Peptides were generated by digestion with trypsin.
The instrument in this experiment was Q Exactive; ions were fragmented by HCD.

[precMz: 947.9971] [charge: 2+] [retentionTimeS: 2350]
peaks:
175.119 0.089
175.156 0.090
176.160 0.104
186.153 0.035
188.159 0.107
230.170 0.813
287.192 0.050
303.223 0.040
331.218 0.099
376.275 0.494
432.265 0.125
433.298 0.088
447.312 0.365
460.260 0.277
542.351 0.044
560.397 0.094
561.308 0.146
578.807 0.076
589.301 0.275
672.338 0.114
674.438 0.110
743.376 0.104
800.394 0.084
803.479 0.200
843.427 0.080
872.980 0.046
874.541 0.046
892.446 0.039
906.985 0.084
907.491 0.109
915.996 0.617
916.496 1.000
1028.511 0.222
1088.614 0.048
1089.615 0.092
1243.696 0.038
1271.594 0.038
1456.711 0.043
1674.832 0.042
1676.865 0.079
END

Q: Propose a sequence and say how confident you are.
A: (tmt)-TEEM(ox)AGLDENIAK(tmt), 0.99

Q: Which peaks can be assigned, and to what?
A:
- 230.170: whole tag
- 303.223: a1
- 331.218: b1
- 376.275: y1
- 432.265: a2
- 447.312: y2
- 460.260: b2
- 560.397: y3
- 561.308: a3
- 589.301: b3
- 672.338: b4-CH4SO
- 674.438: y4
- 743.376: b5-CH4SO
- 800.394: b6-CH4SO
- 803.479: y5
- 915.996: precursor-CH4SO++
- 916.496: precursor-CH4SO++ isotope
- 1028.511: b8-CH4SO
- 1088.614: y8
- 1271.594: b10-CH4SO

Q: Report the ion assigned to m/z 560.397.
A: The peak at m/z 560.397 is y3: the last 3 residues (IAK), charge 1+.

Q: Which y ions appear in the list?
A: y1, y2, y3, y4, y5 and y8.

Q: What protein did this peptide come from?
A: Myosin-4 (Myh4, Q5SX39), residues 983 to 995; number of other genes with the same peptide: 1.

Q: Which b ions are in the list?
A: b1, b2 and b3.